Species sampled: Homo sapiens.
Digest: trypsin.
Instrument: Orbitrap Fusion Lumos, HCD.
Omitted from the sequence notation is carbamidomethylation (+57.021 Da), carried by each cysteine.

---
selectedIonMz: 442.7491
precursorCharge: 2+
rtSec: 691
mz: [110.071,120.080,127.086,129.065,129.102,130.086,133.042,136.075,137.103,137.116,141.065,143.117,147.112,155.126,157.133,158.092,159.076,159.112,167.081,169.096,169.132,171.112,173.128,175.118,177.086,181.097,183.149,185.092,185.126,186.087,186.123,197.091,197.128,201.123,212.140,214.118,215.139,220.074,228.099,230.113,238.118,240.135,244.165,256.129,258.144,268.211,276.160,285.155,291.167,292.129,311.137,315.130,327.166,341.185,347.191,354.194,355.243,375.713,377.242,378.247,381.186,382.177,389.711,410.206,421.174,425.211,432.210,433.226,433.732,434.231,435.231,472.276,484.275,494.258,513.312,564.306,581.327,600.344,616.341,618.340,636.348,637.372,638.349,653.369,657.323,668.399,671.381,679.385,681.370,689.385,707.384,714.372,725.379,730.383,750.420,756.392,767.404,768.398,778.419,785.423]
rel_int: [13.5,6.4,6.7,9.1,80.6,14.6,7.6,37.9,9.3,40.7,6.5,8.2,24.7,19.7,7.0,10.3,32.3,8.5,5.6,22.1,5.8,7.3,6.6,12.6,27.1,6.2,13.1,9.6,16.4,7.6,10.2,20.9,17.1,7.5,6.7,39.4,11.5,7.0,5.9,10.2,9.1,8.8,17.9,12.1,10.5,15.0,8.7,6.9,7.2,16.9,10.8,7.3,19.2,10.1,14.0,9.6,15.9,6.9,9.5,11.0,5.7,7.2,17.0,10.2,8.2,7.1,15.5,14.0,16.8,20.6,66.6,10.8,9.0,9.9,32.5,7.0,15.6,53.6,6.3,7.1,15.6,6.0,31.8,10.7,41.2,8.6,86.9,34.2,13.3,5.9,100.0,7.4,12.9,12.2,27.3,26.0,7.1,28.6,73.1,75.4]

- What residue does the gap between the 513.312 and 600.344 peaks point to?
  The gap amounts to 87.032; the matching residue is serine (S) at residue mass 87.032.

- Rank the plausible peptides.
  VNASASSLK[Label:13C(6)15N(2)], probability 99%

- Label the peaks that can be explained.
  155.126 = y1; 268.211 = y2; 355.243 = y3; 513.312 = y5; 600.344 = y6; 671.381 = y7; 785.423 = y8; 214.118 = b2; 285.155 = b3; 137.116 = y1-H2O; 653.369 = y7-H2O; 768.398 = y8-NH3; 197.091 = b2-NH3; 425.211 = b5-H2O; 186.123 = a2; 434.231 = prec-NH3^2; 230.113 = ASA internal

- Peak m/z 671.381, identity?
  The ion at m/z 671.381 is y7, corresponding to the last 7 residues (ASASSLK), charge 1+.